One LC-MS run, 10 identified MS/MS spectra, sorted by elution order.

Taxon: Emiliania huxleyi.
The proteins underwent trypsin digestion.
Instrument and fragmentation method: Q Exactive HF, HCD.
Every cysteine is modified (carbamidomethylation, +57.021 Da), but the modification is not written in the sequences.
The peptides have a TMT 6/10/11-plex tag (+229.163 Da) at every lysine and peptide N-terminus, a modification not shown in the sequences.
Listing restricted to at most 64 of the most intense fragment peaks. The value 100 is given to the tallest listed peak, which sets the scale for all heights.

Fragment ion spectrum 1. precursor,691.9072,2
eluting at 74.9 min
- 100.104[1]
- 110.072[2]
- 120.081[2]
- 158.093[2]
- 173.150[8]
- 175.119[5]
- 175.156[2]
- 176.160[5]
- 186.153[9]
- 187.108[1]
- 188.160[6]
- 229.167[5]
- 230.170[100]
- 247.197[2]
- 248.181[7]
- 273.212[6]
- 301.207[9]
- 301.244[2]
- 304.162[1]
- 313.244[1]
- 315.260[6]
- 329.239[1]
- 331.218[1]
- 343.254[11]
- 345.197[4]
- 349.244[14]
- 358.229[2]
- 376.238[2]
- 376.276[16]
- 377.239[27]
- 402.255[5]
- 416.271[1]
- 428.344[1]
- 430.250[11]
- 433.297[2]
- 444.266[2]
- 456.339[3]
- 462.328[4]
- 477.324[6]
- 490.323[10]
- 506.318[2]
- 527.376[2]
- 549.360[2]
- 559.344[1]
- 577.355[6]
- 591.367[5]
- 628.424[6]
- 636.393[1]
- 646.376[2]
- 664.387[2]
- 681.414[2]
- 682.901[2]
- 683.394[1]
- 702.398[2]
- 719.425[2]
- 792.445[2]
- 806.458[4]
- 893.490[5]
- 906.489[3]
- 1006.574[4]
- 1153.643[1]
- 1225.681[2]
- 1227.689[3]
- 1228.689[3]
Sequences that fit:
  FLSSQNTK, 99%
Mods: only the fixed ones; Precursor mass error: +2.0 ppm; Order not shown by the fragments: none
Annotated peaks: 120.08: imm. F | 230.17: cleaved tag | 349.24: a1 | 376.28: y1 | 377.24: b1 | 462.33: a2 | 477.32: y2 | 490.32: b2 | 549.36: a3 | 559.34: b3-H2O | 577.36: b3 | 591.37: y3 | 636.39: a4 | 646.38: b4-H2O | 664.39: b4 | 682.90: prec-H2O++ | 683.39: prec-NH3++ | 702.40: y4-NH3 | 719.43: y4 | 792.45: b5 | 806.46: y5 | 893.49: y6 | 906.49: b6 | 1006.57: y7

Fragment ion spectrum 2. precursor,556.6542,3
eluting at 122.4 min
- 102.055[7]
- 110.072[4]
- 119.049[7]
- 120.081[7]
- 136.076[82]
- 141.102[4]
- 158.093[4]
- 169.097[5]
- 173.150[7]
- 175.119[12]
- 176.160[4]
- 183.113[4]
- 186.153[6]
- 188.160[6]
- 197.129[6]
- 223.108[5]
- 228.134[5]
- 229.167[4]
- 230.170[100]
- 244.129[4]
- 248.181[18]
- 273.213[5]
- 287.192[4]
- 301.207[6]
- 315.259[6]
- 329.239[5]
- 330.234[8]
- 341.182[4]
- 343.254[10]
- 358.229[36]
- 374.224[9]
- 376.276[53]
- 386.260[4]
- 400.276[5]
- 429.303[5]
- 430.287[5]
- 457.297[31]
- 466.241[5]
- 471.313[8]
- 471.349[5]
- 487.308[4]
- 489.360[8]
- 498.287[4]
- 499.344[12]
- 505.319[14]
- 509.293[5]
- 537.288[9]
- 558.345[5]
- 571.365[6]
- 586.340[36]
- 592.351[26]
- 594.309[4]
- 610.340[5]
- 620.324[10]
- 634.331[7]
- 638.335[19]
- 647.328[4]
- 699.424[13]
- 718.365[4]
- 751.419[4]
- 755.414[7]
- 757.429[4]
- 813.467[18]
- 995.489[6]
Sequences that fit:
  QVELNVYSEK picked at isotope +1, 99%
Mods: only the fixed ones; Order not shown by the fragments: none
Annotated peaks: 102.06: imm. E | 136.08: imm. Y | 228.13: int. LN | 230.17: cleaved tag | 330.23: a1 | 358.23: b1 | 376.28: y1 | 429.30: a2 | 457.30: b2 | 487.31: y2-H2O | 505.32: y2 | 558.35: a3 | 586.34: b3 | 592.35: y3 | 699.42: b4 | 755.41: y4 | 813.47: b5

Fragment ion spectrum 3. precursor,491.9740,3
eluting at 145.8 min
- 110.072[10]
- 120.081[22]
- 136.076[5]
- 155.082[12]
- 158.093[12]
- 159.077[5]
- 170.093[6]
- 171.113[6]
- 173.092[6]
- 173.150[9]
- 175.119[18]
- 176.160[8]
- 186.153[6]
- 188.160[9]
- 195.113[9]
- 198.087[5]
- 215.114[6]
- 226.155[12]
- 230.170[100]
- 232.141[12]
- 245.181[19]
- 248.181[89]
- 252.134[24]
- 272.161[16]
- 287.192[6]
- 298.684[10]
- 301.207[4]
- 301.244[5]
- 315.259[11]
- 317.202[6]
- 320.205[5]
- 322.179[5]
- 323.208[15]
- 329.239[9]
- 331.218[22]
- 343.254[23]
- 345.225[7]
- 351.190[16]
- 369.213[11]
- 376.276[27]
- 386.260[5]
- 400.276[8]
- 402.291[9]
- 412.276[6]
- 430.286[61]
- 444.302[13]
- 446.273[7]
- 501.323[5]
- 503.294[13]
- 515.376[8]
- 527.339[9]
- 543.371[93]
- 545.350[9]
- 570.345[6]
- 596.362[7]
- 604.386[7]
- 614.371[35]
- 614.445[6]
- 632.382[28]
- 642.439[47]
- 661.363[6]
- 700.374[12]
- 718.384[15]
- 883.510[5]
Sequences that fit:
  TVLVIGGTGTLGR picked at isotope +1, 99%
Mods: only the fixed ones; Source protein: Hypothetical chloroplast RF39 (ycf39, Q4G340); Location: 2-14; Taxon: Emiliania huxleyi; Order not shown by the fragments: G7-T8
Annotated peaks: 158.09: y1-NH3 | 175.12: y1 | 215.11: y2-NH3 | 230.17: cleaved tag | 232.14: y2 | 272.16: int. GTL | 322.18: y7-H2O++ | 331.22: b1 | 345.23: y3 | 402.29: a2 | 412.28: b2-H2O | 430.29: b2 | 446.27: y4 | 503.29: y5 | 515.38: a3 | 543.37: b3 | 614.45: a4 | 642.44: b4 | 661.36: y7 | 700.37: y8-H2O | 718.38: y8

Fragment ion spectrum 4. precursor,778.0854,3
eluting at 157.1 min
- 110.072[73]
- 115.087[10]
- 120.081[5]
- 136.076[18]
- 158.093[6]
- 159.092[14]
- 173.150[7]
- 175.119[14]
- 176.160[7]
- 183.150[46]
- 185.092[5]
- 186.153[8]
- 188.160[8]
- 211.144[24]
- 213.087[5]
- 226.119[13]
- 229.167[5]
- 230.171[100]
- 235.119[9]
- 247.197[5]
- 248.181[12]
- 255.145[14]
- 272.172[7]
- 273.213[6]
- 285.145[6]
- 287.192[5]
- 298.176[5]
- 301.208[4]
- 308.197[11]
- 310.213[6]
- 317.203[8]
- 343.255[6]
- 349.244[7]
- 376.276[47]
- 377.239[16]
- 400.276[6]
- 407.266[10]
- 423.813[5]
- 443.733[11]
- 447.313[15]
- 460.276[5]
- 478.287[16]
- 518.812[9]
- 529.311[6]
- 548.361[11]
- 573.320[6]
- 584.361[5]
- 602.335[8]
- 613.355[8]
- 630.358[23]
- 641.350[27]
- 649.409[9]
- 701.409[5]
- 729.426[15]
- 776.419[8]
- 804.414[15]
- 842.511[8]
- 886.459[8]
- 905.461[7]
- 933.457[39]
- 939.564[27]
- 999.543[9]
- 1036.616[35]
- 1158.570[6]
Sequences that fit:
  FTYYEPQHPPIVTAVSPR picked at isotope +1, 99%
Mods: only the fixed ones; Source protein: C2 domain-containing protein (EMIHUDRAFT_111026, R1FHL7); Location: 687-704; Taxon: Emiliania huxleyi; Order not shown by the fragments: P6-Q7, A14-S16
Annotated peaks: 110.07: imm. H | 120.08: imm. F | 136.08: imm. Y | 158.09: y1-NH3 | 175.12: y1 | 183.15: int. PI-CO | 185.09: int. SP | 211.14: int. PI | 226.12: int. PQ | 230.17: cleaved tag | 235.12: int. HP | 255.15: y2-NH3 | 272.17: y2 | 308.20: int. PPI | 310.21: int. PIV | 349.24: a1 | 377.24: b1 | 407.27: int. PPIV | 460.28: b2-H2O | 478.29: b2 | 518.81: y10++ | 529.31: y5 | 613.36: a3 | 630.36: y6 | 641.35: b3 | 729.43: y7 | 776.42: a4 | 804.41: b4 | 842.51: y8 | 905.46: a5 | 933.46: b5 | 939.56: y9 | 1036.62: y10 | 1158.57: b7

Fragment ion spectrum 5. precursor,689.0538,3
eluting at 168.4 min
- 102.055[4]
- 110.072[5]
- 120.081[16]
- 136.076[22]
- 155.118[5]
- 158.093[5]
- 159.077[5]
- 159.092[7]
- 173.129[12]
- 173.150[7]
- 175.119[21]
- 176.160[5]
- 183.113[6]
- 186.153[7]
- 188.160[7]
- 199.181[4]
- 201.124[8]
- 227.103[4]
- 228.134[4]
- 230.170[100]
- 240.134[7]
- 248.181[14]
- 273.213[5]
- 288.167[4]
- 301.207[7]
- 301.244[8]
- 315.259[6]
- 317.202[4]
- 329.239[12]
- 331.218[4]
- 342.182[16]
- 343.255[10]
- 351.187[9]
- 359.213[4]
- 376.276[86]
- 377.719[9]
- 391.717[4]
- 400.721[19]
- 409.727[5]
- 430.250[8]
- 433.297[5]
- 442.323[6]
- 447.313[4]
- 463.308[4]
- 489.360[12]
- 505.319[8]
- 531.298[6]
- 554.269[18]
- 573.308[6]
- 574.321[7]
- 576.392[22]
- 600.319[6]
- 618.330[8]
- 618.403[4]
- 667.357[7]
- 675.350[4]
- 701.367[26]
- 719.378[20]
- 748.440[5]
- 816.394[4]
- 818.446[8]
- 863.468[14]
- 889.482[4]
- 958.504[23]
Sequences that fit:
  AETSTVASLIN(+0.98)GDSIK, 90%
Mods: deamidation on N11; Precursor mass error: +1.9 ppm; Source protein: Uncharacterized protein (EMIHUDRAFT_441122, R1DIG3); Location: 17-32; Taxon: Emiliania huxleyi; Order not shown by the fragments: S8-I10, G12-D13
Annotated peaks: 102.06: imm. E | 230.17: cleaved tag | 273.21: a1 | 301.21: b1 | 376.28: y1 | 430.25: b2 | 489.36: y2 | 531.30: b3 | 576.39: y3 | 600.32: b4-H2O | 618.33: b4 | 701.37: b5-H2O | 719.38: b5 | 748.44: y5 | 818.45: b6 | 863.47: y6 | 889.48: b7 | 958.50: b8-H2O

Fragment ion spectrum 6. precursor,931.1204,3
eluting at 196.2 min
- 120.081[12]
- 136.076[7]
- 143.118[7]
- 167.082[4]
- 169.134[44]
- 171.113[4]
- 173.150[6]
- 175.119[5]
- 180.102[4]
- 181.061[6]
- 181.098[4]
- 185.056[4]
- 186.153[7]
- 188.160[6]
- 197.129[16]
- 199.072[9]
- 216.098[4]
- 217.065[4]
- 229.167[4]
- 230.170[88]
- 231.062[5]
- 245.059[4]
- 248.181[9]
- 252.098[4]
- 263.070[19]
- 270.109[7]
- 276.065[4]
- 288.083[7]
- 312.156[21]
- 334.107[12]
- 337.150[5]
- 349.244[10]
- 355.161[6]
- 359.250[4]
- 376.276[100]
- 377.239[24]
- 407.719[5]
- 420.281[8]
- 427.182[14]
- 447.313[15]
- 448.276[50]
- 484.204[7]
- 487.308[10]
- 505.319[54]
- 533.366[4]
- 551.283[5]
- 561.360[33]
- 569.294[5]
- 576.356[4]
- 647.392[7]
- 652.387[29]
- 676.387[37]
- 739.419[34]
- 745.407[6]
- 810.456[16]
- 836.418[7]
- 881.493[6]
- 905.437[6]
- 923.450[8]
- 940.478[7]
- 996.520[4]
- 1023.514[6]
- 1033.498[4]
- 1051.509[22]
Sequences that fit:
  FAIDCSQPVDDGIM(+15.99)DAASFEK picked at isotope +1, 98%
Mods: oxidation on M14; Source protein: Large ribosomal subunit protein eL22 (EMIHUDRAFT_416466, R1DP62); Location: 16-36; Taxon: Emiliania huxleyi; Order not shown by the fragments: P8-M14
Annotated peaks: 120.08: imm. F | 143.12: int. GI-CO | 169.13: int. PV-CO | 171.11: int. GI | 197.13: int. PV | 216.10: int. SQ | 230.17: cleaved tag | 231.06: int. DD | 263.07: int. M(+15.99)D | 276.07: int. DC | 288.08: int. DDG | 312.16: int. PVD | 334.11: int. M(+15.99)DA | 349.24: a1 | 359.25: y1-NH3 | 376.28: y1 | 377.24: b1 | 420.28: a2 | 427.18: int. PVDD | 448.28: b2 | 484.20: int. PVDDG | 487.31: y2-H2O | 505.32: y2 | 533.37: a3 | 561.36: b3 | 652.39: y3 | 676.39: b4 | 739.42: y4 | 810.46: y5 | 836.42: b5 | 881.49: y6 | 905.44: b6-H2O | 923.45: b6 | 996.52: y7 | 1023.51: a7 | 1033.50: b7-H2O | 1051.51: b7

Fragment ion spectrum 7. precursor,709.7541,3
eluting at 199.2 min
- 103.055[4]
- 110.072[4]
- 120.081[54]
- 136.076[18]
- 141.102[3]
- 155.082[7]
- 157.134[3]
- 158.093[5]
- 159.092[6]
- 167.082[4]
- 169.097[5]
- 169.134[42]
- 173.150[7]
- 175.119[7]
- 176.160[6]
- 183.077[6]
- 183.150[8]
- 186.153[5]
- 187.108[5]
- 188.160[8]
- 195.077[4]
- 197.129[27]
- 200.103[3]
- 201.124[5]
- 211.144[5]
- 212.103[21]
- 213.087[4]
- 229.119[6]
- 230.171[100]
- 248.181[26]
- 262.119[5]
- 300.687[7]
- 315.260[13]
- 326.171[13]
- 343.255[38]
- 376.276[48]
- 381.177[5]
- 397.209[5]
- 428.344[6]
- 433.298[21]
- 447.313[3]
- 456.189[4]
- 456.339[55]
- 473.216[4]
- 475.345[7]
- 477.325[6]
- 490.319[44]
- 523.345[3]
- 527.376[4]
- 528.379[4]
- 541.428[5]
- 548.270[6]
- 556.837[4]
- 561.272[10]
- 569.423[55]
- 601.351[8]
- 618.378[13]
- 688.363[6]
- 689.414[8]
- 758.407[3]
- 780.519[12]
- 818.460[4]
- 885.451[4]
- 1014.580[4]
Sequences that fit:
  LLIPNFNAPVEAQGGK picked at isotope +1, 99%
Mods: only the fixed ones; Order not shown by the fragments: P4-N5, F6-A8, P9-V10
Annotated peaks: 120.08: imm. F | 141.10: int. AP-CO | 169.10: int. AP | 169.13: int. PV-CO | 183.15: int. IP-CO | 197.13: int. PV | 200.10: int. AQ | 201.12: int. VE-CO | 211.14: int. IP | 212.10: int. PN | 229.12: int. VE | 230.17: cleaved tag | 262.12: int. NF | 315.26: a1 | 326.17: int. PVE | 343.26: b1 | 376.28: y1 | 397.21: int. APVE | 428.34: a2 | 433.30: y2 | 456.34: b2 | 473.22: int. PNFN | 490.32: y3 | 541.43: a3 | 569.42: b3 | 601.35: y4-NH3 | 618.38: y4 | 689.41: y5 | 780.52: b5 | 818.46: y6 | 1014.58: y8

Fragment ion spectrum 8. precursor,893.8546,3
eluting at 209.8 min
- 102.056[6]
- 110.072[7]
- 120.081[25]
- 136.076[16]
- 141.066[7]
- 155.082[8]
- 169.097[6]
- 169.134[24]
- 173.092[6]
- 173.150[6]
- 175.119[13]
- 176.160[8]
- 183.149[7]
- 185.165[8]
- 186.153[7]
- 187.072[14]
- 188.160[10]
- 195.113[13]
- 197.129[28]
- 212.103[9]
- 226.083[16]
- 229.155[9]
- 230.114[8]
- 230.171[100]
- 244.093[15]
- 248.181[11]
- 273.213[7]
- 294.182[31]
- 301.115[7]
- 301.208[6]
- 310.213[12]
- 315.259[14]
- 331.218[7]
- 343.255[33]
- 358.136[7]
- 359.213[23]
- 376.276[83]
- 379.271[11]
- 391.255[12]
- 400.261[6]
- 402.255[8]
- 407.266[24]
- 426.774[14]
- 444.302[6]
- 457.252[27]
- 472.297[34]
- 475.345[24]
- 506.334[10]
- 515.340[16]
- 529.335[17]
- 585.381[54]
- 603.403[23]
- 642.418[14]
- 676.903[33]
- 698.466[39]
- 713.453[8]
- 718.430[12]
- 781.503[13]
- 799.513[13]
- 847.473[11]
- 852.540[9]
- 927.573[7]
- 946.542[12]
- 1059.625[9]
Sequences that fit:
  ELIITAGGENVPPVLVEDQVK picked at isotope +1, 99%
Mods: only the fixed ones; Source protein: AMP-dependent synthetase/ligase domain-containing protein (EMIHUDRAFT_465241, R1CU21); Location: 610-630; Taxon: Emiliania huxleyi; Order not shown by the fragments: A6-G7, G8-V11, P12-V14
Annotated peaks: 102.06: imm. E | 212.10: int. TAG-H2O | 226.08: int. GGE-H2O | 230.11: int. TAG | 230.17: cleaved tag | 244.09: int. GGE | 294.18: int. VPP | 301.12: int. GEN | 310.21: int. PVL | 331.22: a1 | 358.14: int. GGEN | 359.21: b1 | 376.28: y1 | 407.27: int. PPVL | 444.30: a2 | 472.30: b2 | 475.35: y2 | 506.33: int. PPVLV | 585.38: b3 | 603.40: y3 | 676.90: y10++ | 698.47: b4 | 718.43: y4 | 781.50: b5-H2O | 799.51: b5 | 847.47: y5 | 852.54: b6-H2O | 927.57: b7 | 946.54: y6 | 1059.63: y7

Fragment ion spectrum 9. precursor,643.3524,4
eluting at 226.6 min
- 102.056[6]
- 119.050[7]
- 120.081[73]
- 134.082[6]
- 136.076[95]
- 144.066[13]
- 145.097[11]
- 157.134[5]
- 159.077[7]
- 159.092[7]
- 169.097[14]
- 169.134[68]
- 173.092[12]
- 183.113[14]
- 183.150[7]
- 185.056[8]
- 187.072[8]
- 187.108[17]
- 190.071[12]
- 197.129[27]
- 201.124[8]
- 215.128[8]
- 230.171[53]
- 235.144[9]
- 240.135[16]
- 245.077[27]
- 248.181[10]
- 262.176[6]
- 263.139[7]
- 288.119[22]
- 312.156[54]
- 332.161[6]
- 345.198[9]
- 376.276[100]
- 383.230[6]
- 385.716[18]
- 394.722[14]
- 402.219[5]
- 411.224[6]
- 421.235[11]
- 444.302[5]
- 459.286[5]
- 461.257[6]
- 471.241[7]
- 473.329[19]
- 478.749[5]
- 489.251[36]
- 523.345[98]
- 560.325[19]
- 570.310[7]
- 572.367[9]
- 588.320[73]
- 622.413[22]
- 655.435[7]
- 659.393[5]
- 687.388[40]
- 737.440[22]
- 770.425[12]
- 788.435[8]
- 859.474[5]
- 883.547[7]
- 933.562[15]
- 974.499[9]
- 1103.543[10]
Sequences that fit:
  DGSVVTADEYVSALPVDVFK picked at isotope +1, 99%
Mods: only the fixed ones; Source protein: Amine oxidase (EHUX00137_LOCUS34661, A0A7S3WW15); Location: 335-354; Taxon: Emiliania huxleyi; Order not shown by the fragments: Y10-L14, P15-V16
Annotated peaks: 102.06: imm. E | 120.08: imm. F | 136.08: imm. Y | 145.10: int. TA-CO | 159.08: int. SA | 169.10: int. SV-H2O | 169.13: int. PV-CO | 173.09: int. TA | 183.11: int. VT-H2O | 187.07: int. AD | 187.11: int. SV | 197.13: int. PV | 201.12: int. VT | 230.17: cleaved tag | 235.14: int. YV-CO | 245.08: int. DE | 262.18: y2++ | 263.14: int. YV | 288.12: int. TAD | 312.16: int. PVD | 345.20: b1 | 376.28: y1 | 402.22: b2 | 411.22: int. PVDV | 461.26: a3 | 471.24: b3-H2O | 489.25: b3 | 523.35: y2 | 560.33: a4 | 570.31: b4-H2O | 588.32: b4 | 622.41: y3 | 659.39: a5 | 687.39: b5 | 737.44: y4 | 770.43: b6-H2O | 788.44: b6 | 859.47: b7 | 933.56: y6 | 974.50: b8 | 1103.54: b9

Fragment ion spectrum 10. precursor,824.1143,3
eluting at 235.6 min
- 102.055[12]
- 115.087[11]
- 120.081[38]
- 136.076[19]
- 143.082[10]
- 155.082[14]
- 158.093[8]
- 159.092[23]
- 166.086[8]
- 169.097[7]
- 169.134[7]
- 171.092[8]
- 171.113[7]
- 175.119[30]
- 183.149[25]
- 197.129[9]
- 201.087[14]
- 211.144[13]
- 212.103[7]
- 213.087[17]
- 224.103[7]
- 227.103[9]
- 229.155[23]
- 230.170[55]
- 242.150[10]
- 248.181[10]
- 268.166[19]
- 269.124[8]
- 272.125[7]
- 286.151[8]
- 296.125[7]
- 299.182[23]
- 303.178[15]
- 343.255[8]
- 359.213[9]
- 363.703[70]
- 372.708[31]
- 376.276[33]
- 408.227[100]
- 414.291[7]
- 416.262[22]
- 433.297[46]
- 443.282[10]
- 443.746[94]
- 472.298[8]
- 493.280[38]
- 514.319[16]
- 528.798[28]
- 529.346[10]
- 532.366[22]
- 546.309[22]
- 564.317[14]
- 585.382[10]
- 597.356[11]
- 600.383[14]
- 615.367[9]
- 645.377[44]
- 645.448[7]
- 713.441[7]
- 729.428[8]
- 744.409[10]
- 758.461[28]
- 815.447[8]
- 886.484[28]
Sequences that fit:
  AAAATEAAVAAAAEEAAAEALLQR picked at isotope +1, 99%
Mods: only the fixed ones; Source protein: Uncharacterized protein (EMIHUDRAFT_100546, R1CU27); Location: 344-367; Taxon: Emiliania huxleyi; Order not shown by the fragments: A1-A3, V9-A18
Annotated peaks: 102.06: imm. E | 158.09: y1-NH3 | 175.12: y1 | 230.17: cleaved tag | 286.15: y2-NH3 | 303.18: y2 | 416.26: y3 | 443.28: b3 | 514.32: b4 | 529.35: y4 | 597.36: b5-H2O | 600.38: y5 | 615.37: b5 | 729.43: y6 | 744.41: b6 | 815.45: b7 | 886.48: b8